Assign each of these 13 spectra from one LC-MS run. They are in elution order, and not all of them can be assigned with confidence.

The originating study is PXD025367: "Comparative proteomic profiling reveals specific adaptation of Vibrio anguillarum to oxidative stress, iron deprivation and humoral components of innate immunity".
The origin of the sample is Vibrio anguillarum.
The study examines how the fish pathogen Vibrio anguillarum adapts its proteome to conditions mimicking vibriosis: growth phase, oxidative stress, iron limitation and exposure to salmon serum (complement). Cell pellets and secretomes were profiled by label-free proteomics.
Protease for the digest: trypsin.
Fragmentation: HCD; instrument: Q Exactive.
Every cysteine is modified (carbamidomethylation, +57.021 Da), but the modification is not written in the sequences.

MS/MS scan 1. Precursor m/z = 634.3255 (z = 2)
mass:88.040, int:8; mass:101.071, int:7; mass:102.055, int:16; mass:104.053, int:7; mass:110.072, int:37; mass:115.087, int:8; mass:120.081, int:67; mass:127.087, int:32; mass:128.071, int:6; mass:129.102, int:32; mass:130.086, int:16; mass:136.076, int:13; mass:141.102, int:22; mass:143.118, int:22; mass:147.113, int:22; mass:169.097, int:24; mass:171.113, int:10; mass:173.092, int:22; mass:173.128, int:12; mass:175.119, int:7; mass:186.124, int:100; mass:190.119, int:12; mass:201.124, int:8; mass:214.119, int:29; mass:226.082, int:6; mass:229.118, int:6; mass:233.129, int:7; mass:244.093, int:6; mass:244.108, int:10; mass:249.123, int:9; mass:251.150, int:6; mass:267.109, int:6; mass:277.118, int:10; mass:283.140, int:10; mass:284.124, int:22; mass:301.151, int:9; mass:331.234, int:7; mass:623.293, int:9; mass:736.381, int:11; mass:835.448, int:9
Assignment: NVSMVEFELAK selected as M+1 (confident)
Molecular formula: C56H91N13O18S
Bond coverage: 6 of 10
Protein match: ATP-dependent zinc metalloprotease FtsH (ftsH, A0AAW4ADW0)
Protein's organism: Vibrio anguillarum
Order not shown by the fragments: N1-V2, E6-E8, L9-A10
Peak annotations: 186.124 a2+, 120.081 immonium F, 129.102 y1-H2O+, 214.119 b2+, 284.124 b3-NH3+, 147.113 y1+, 102.055 immonium E, 130.086 y1-NH3+, 736.381 y6+, 283.140 b3-H2O+, 277.118 internal-EF, 249.123 internal-EF-CO, 301.151 b3+, 835.448 y7+, 201.124 y2-NH3+, 331.234 y3+, 104.053 immonium M, 229.118 internal-VE

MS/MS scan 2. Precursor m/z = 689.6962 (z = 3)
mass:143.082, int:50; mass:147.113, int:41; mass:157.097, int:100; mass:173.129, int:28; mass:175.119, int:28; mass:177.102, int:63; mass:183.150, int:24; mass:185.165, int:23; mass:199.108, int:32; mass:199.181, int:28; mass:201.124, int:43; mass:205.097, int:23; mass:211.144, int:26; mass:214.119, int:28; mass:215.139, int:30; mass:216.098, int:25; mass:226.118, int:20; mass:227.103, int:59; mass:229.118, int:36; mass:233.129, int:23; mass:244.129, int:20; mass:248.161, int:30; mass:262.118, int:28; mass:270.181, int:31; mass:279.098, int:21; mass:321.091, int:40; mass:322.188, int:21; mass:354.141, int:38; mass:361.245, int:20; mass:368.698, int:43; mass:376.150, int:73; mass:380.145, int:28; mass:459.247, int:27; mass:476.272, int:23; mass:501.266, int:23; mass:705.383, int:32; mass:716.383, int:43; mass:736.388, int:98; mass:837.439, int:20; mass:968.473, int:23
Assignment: (carb)-ILTGDKVTVEMTPYDLTK (fairly confident)
Molecular formula: C91H151N21O31S
Bond coverage: 9 of 17
Protein match: Translation initiation factor IF-1 (infA, A0A191W388)
Protein's organism: Vibrio anguillarum
Order not shown by the fragments: T3-E10, P13-Y14
Peak annotations: 157.097 b1+, 736.388 y6+, 376.150 internal-PYD, 368.698 y6++, 147.113 y1+, 270.181 b2+, 248.161 y2+, 459.247 y4-NH3+, 968.473 y8+, 476.272 y4+, 361.245 y3+, 837.439 y7+

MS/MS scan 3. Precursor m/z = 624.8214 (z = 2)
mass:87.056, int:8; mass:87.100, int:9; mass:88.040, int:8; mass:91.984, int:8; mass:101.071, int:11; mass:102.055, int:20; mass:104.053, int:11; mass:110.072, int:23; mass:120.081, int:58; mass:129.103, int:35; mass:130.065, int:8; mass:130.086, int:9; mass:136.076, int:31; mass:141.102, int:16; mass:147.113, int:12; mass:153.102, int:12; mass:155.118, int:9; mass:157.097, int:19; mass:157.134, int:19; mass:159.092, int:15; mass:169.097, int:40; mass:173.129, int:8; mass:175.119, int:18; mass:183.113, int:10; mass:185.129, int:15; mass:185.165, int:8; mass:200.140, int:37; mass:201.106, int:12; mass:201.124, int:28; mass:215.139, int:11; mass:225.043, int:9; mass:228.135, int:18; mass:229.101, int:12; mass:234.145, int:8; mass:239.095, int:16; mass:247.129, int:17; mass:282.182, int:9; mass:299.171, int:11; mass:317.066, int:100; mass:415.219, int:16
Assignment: NIAAMGLYPAID (tentative)
Peak annotations: 200.140 a2+, 136.076 immonium Y, 228.135 b2+, 247.129 y2+, 415.219 y4+, 104.053 immonium M, 299.171 b3+, 282.182 internal-PAI, 87.056 a1+, 88.040 immonium D

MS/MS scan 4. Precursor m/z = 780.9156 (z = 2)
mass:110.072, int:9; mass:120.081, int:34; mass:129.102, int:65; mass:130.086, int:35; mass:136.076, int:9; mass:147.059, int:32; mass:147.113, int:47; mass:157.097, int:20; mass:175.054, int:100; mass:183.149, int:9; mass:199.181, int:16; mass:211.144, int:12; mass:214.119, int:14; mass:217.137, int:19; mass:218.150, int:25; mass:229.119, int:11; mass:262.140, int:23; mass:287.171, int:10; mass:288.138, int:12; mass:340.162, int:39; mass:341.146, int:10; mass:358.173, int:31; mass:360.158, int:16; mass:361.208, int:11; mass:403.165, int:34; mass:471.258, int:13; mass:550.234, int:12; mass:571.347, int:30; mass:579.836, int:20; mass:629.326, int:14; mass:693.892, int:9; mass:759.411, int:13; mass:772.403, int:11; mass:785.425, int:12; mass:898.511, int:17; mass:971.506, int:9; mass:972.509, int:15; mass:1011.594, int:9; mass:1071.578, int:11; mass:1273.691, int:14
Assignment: (carb)-MIDFLLRPENAAK (fairly confident)
Molecular formula: C69H113N19O20S
Bond coverage: 9 of 12
Order not shown by the fragments: P8-A11
Peak annotations: 175.054 b1+, 129.102 y1-H2O+, 147.113 y1+, 130.086 y1-NH3+, 403.165 b3+, 120.081 immonium F, 147.059 a1+, 218.150 y2+, 579.836 y10++, 898.511 y8+, 629.326 y6+, 1273.691 y11+, 550.234 b4+, 785.425 y7+, 288.138 b2+, 229.119 internal-ID, 772.403 precursor-NH3++, 341.146 internal-PEN, 1011.594 y9+, 693.892 y12++

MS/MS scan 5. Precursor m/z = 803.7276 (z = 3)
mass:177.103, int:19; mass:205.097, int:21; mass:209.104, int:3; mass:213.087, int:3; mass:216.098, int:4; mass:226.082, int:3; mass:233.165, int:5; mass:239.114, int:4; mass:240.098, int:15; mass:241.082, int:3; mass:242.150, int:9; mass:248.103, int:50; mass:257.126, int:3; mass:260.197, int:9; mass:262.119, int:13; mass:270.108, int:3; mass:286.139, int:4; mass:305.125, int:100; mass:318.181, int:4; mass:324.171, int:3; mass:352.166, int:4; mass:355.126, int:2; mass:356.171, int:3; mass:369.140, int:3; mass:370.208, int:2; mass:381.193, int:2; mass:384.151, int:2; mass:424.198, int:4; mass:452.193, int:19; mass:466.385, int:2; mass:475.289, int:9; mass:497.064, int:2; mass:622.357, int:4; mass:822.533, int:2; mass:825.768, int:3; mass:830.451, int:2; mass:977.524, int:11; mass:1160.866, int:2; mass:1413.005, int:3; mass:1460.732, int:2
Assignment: (carb)-GFGFIQQENGPDVFAHFSQIK (doubtful)
Peak annotations: 305.125 b3+, 248.103 b2+, 205.097 internal-FG, 177.103 internal-FG-CO, 452.193 b4+, 977.524 y8+, 242.150 internal-IQ, 260.197 y2+, 475.289 y4+, 424.198 a4+, 318.181 internal-GFI, 352.166 internal-FGF, 622.357 y5+, 216.098 internal-SQ, 356.171 internal-FAH, 257.126 internal-QQ, 209.104 internal-AH, 270.108 internal-GPD, 213.087 internal-PD, 830.451 y7+, 370.208 internal-IQQ, 384.151 internal-NGPD

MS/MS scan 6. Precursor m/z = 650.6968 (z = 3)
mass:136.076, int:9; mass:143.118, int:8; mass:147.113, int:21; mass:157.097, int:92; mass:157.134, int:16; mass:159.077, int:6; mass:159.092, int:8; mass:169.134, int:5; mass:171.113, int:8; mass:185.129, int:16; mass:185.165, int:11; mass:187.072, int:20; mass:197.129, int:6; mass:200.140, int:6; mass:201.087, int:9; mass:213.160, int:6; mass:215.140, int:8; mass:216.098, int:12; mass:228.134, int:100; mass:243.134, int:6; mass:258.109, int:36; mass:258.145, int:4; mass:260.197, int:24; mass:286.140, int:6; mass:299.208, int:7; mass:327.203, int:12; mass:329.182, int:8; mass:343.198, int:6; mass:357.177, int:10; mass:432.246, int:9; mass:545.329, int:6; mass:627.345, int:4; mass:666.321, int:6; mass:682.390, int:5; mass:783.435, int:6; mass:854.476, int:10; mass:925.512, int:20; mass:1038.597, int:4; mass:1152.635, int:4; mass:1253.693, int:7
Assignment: (carb)-LAVGEAITNIAATHIGDIK (fairly confident)
Molecular formula: C85H144N24O28
Bond coverage: 14 of 18
Protein match: Phosphoribosylformylglycinamidine synthase (purL, A0AAW4AUM6)
Protein's organism: Vibrio anguillarum
Order not shown by the fragments: G4-I7, G16-D17
Peak annotations: 228.134 b2+, 157.097 b1+, 258.109 internal-GEA, 260.197 y2+, 147.113 y1+, 187.072 internal-GE, 925.512 y9+, 157.134 internal-AI-CO, 185.129 internal-AI, 327.203 b3+, 216.098 internal-TN, 854.476 y8+, 357.177 internal-AVGE, 201.087 internal-EA, 432.246 y4+, 143.118 internal-AV-CO, 215.140 internal-IT, 329.182 internal-ITN, 171.113 internal-AV, 1253.693 y12+, 299.208 a3+, 286.140 internal-VGE, 159.077 internal-GE-CO, 783.435 y7+, 197.129 internal-IT-H2O, 545.329 y5+, 200.140 a2+, 682.390 y6+, 1038.597 y10+, 1152.635 y11+, 627.345 y12++

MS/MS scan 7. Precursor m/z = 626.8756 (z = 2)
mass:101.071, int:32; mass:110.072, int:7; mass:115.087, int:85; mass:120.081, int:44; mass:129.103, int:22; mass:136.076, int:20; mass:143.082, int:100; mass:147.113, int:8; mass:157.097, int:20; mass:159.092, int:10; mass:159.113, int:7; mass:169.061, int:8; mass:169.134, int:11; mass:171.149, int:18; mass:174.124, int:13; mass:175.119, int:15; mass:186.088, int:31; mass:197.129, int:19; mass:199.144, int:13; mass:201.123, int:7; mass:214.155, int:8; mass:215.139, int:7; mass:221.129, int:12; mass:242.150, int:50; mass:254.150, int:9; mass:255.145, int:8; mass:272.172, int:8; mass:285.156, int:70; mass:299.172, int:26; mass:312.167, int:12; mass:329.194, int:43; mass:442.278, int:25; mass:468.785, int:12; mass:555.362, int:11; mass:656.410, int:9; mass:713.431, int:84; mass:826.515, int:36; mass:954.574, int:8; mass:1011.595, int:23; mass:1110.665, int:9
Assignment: (carb)-VVGQLGTILGPR (fairly confident)
Molecular formula: C55H97N17O16
Bond coverage: 11 of 11
Protein match: Large ribosomal subunit protein uL1 (rplA, A0A191W0Z2)
Protein's organism: Vibrio anguillarum
Order not shown by the fragments: none
Peak annotations: 143.082 b1+, 115.087 a1+, 713.431 y7+, 285.156 internal-VGQ, 242.150 b2+, 329.194 y3+, 826.515 y8+, 101.071 immonium Q, 186.088 internal-GQ, 299.172 b3+, 442.278 y4+, 1011.595 y10+, 129.103 internal-VG-CO, 157.097 internal-VG, 197.129 internal-TI-H2O, 175.119 y1+, 468.785 y9-H2O++, 312.167 y3-NH3+, 555.362 y5+, 656.410 y6+, 1110.665 y11+, 255.145 y2-NH3+, 214.155 a2+, 954.574 y9+, 272.172 y2+, 215.139 internal-TI

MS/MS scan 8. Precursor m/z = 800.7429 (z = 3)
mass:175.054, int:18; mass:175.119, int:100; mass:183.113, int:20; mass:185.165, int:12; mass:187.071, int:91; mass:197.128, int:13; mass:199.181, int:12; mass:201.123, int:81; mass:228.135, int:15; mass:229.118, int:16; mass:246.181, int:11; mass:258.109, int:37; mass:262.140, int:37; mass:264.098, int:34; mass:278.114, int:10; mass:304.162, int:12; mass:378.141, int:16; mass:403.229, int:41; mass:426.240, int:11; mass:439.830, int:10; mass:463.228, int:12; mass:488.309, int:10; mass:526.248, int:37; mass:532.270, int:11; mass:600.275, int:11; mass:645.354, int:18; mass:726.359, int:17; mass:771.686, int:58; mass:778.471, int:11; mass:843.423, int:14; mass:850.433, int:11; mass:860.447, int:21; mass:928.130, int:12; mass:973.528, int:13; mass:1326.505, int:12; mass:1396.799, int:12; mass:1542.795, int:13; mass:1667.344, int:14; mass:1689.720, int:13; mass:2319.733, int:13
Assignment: (carb)-MITHISPTGSMDLLSQLEVER (fairly confident)
Molecular formula: C101H170N28O35S2
Bond coverage: 11 of 20
Order not shown by the fragments: I2-H4, I5-S6, P7-M11, D12-L13, S15-Q16
Peak annotations: 175.119 y1+, 403.229 y3+, 526.248 b4+, 860.447 y7+, 645.354 y5+, 175.054 b1+, 726.359 b6+, 843.423 y7-NH3+, 973.528 y8+, 304.162 y2+, 600.275 b11++, 532.270 y4+

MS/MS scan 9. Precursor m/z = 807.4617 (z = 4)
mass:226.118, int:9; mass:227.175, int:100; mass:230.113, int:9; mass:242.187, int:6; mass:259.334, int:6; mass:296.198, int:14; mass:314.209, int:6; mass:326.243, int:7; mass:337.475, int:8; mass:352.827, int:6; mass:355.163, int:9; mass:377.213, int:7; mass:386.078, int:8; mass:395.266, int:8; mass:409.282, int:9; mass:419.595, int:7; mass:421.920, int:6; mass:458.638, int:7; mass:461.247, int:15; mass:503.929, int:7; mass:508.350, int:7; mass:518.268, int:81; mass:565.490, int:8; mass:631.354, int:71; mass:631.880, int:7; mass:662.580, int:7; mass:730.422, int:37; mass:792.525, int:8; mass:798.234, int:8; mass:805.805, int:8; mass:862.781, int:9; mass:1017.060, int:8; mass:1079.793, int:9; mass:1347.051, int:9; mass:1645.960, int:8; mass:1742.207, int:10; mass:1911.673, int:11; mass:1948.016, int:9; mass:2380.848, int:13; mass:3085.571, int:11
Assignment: ILVTVATDLLASTLLKPAGEM(ox)GADVVIGSAQR selected as M+1 (tentative)
Peak annotations: 227.175 b2+, 518.268 y5+, 631.354 y6+, 730.422 y7+, 461.247 y4+, 296.198 internal-LVT-H2O, 355.163 internal-PAGE, 409.282 b4-H2O+, 226.118 internal-PAG, 326.243 b3+, 508.350 b5-H2O+, 242.187 internal-LK, 314.209 internal-LVT

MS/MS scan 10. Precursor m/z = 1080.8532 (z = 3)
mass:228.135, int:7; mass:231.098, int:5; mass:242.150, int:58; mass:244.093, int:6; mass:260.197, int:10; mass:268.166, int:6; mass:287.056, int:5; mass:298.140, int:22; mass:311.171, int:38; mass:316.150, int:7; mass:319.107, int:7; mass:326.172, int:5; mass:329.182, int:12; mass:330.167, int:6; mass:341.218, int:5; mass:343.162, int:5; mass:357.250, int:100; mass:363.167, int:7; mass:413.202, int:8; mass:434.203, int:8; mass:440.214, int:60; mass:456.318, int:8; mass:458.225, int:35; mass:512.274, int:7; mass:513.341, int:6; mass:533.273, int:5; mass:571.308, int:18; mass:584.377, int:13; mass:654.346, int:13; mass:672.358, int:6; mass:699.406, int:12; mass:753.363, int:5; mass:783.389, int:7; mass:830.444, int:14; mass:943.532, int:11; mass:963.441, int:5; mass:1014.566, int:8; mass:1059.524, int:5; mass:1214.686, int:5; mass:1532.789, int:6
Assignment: (carb)-VVSEITESNGSSSMASVCGTSLALMDAGVPIK (fairly confident)
Molecular formula: C133H226N36O51S3
Bond coverage: 16 of 31
Protein match: Polyribonucleotide nucleotidyltransferase (pnp, A0ABR9Z6Z0)
Protein's organism: Vibrio anguillarum
Order not shown by the fragments: V1-V2, E7-V17, C18-T20, S21-L22, I31-K32
Peak annotations: 357.250 y3+, 440.214 b4-H2O+, 242.150 b2+, 311.171 b3-H2O+, 458.225 b4+, 298.140 internal-VSE-H2O, 571.308 b5+, 830.444 y8+, 654.346 b6-H2O+, 584.377 y6+, 699.406 y7+, 329.182 b3+, 943.532 y9+, 260.197 y2+, 456.318 y4+, 1014.566 y10+, 316.150 internal-VSE, 319.107 internal-CGT, 228.135 internal-AGV, 783.389 b7-H2O+, 672.358 b6+, 1532.789 y15+, 330.167 internal-SEI, 513.341 y5+, 244.093 internal-DAG, 231.098 internal-TE, 1214.686 y12+, 343.162 internal-DAGV

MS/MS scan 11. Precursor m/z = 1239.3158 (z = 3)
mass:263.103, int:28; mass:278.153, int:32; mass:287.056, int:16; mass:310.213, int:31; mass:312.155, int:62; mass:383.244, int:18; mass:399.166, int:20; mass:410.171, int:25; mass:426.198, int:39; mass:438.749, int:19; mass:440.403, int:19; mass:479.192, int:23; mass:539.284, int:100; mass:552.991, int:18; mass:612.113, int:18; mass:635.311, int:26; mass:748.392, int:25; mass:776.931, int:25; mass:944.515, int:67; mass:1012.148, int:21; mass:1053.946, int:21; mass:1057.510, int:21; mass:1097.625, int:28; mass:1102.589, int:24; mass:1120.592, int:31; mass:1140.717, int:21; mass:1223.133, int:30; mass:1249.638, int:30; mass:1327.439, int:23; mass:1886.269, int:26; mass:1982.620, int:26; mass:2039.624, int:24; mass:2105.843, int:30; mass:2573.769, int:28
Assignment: VLTIDLHAEQIQGFFDVPVDNIFGTPVLLEDMK selected as M+2 (tentative)
Peak annotations: 539.284 internal-PVDNI, 944.515 y8+, 312.155 internal-DVP, 426.198 internal-PVDN, 278.153 y2+, 310.213 internal-PVL, 1120.592 b10+, 1249.638 y11+, 635.311 y5+, 748.392 y6+, 410.171 internal-FFD, 1102.589 y10+

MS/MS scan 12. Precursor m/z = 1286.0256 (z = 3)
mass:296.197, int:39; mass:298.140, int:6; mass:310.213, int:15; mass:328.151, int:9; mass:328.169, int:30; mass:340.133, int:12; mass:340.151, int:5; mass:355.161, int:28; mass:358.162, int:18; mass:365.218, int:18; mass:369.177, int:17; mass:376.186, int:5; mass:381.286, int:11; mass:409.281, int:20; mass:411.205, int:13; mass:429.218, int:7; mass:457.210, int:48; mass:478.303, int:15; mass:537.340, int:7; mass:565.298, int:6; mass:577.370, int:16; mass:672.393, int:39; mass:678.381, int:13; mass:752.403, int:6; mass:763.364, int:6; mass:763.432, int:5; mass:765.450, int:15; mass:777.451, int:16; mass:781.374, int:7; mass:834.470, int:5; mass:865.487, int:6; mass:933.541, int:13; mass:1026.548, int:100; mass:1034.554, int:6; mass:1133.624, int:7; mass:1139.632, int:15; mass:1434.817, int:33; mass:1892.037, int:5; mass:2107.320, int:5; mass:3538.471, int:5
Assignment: AEPAPVIVQEVFVEEVVQPMVEPVVIPQEPETVVK selected as M+2 (leaning); alternatively AEPAPVIVQEVFVEEVVQ(deam)PMVEPVVIPQEPETVVK selected as M+1 (doubtful)
Either deamidation, or the instrument picked a heavier isotope.
Protein match: OmpA family protein (EAY07_04925, A0AAW4ACB7)
Protein's organism: Vibrio anguillarum
Peak annotations (best match): 1026.548 y9+, 457.210 internal-PMVE, 296.197 internal-PVV, 672.393 y6+, 1434.817 y13+, 328.169 internal-PMV, 355.161 internal-PQE, 409.281 internal-PVIV, 365.218 internal-PAPV, 358.162 internal-VEE, 369.177 b4+, 577.370 internal-PAPVIV, 777.451 b8+, 478.303 internal-PAPVI, 310.213 internal-PVI, 1139.632 y10+, 678.381 b7+, 328.151 internal-PET, 537.340 internal-PVIVQ, 1133.624 b11+, 565.298 b6+, 298.140 b3+, 1034.554 b10+, 376.186 internal-EVF, 340.151 internal-VEE-H2O

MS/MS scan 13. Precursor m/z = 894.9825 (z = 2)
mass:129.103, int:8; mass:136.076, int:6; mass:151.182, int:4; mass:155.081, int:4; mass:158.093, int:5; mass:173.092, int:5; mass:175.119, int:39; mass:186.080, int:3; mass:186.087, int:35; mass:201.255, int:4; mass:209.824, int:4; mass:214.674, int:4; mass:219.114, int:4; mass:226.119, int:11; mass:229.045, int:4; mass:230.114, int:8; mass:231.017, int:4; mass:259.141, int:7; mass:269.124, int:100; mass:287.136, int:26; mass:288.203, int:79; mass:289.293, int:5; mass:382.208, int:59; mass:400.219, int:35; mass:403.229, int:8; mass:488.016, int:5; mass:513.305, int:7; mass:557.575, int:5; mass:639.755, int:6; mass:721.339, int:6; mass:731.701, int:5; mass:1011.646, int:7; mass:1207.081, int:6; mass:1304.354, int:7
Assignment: (carb)-AATILAEQLDAFVDLR (tentative)
Peak annotations: 269.124 b3-H2O+, 288.203 y2+, 382.208 b4-H2O+, 175.119 y1+, 400.219 b4+, 186.087 b2+, 287.136 b3+, 403.229 y3+, 513.305 b5+, 259.141 a3+, 158.093 a2+, 173.092 internal-AT, 155.081 internal-AT-H2O, 219.114 internal-AF